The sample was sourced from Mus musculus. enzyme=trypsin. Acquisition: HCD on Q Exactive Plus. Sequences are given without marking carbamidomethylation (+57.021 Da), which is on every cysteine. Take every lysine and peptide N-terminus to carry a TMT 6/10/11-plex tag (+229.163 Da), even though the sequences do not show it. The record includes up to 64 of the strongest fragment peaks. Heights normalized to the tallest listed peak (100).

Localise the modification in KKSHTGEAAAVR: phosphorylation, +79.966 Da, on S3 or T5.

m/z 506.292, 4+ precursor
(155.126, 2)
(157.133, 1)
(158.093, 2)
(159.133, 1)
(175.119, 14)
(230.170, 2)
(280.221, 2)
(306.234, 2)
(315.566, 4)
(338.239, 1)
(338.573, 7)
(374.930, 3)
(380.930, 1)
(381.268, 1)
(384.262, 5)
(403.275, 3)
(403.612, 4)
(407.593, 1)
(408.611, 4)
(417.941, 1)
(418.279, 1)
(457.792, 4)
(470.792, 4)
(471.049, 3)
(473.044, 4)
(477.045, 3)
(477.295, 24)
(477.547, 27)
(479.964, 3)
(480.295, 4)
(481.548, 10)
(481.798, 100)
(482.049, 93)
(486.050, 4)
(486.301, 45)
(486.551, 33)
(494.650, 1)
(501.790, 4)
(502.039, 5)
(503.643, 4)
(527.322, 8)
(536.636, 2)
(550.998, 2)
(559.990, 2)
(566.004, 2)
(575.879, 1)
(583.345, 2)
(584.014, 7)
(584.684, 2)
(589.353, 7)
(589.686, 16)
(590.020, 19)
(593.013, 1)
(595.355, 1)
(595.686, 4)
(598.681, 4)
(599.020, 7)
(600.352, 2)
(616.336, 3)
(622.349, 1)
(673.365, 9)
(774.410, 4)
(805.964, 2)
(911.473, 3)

y8 at 774.410 and y9 at 911.473 can be explained by S3 but not by T5. S3 is the modified position, so the peptide reads KKS(ph)HTGEAAAVR.

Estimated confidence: confident, 99%
What each peak is: 158.093 [y1-17], 175.119 [y1], 230.170 [intact tag], 315.566 [b2^3], 481.798 [prec-98^4], 482.049 [prec-98^4 13C], 501.790 [prec-18^4], 502.039 [prec-17^4], 559.990 [b9^3], 575.879 [b4-98^2], 616.336 [y6], 673.365 [y7], 774.410 [y8], 911.473 [y9]